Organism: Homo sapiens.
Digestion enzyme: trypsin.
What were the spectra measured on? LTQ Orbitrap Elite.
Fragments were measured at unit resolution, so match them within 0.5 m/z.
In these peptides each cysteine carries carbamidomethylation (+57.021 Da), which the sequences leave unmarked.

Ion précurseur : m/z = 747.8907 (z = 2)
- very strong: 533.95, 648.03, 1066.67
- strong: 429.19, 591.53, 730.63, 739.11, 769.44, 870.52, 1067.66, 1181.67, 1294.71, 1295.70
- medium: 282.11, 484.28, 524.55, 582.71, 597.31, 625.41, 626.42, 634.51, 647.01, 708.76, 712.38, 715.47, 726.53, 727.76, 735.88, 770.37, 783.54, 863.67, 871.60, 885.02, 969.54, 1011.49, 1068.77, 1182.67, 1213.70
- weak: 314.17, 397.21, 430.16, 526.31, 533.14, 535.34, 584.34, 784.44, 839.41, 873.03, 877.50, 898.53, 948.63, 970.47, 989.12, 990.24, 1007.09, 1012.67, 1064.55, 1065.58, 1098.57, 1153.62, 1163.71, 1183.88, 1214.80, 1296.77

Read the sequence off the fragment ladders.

Converting the precursor at m/z 747.8907 (2+) to neutral mass gives 1493.767 Da.

y ions: C-terminus first, starting mass water plus a proton (19.018):
y? 282.11: +263.09 = a gap that this step does not resolve
y? 397.21: +115.10 = D
y? 484.28: +87.07 = S
y? 597.31: +113.03 = L/I
y? 712.38: +115.07 = D
y? 769.44: +57.06 = G
y? 870.52: +101.08 = T
y? 969.54: +99.02 = V
y? 1066.67: +97.13 = P
y? 1181.67: +115.00 = D
y? 1294.71: +113.04 = L/I
From the last y ion to the whole peptide (MH+): 200.06 = tentatively A + E, or L/I + S, or T + V, order unknown

b series | from N-terminus | start H+ (1.007):
b? 314.17: +313.16 = a gap that this step does not resolve
b? 429.19: +115.02 = D
b? 526.31: +97.12 = P
b? 625.41: +99.10 = V
b? 726.53: +101.12 = T
b? 783.54: +57.01 = G
b? 898.53: +114.99 = D
b? 1011.49: +112.96 = L/I
b? 1098.57: +87.08 = S
b? 1213.70: +115.13 = D
Difference between MH+ less water and the last b ion: 263.06 = a gap that this step does not resolve

Reading, N- to C-terminus: {200.06}LDPVTGDLSD{263.09} (unresolved stretches are given as masses). Read L as L or I.

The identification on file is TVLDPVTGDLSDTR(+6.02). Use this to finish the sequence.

The gap of 200.06 is TV, calculated 200.116.
The gap of 263.09 is TR(+6.02), calculated 263.169.
The peptide's calculated mass is 1493.767 Da.

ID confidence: confident
Matched peaks: 1066.67 (y10), 533.95 (y10²⁺), 648.03 (y12²⁺), 1067.66 (y10 13C), 1181.67 (y11), 870.52 (y8), 769.44 (y7), 429.19 (b4), 739.11 (prec-H2O²⁺), 1294.71 (y12), 591.53 (y11²⁺), 1295.70 (y12 13C), 1182.67 (y11 13C), 726.53 (b7), 625.41 (b6), 282.11 (y2), 871.60 (y8 13C), 712.38 (y6), 484.28 (y4), 770.37 (y7 13C), 597.31 (y5), 783.54 (b8), 1213.70 (b12), 969.54 (y9), 1011.49 (b10), 626.42 (b6 13C), 1012.67 (b10 13C), 397.21 (y3), 1098.57 (b11), 430.16 (b4 13C), 314.17 (b3), 898.53 (b9), 784.44 (b8 13C), 526.31 (b5), 1214.80 (b12 13C), 1163.71 (y11-H2O), 970.47 (y9 13C)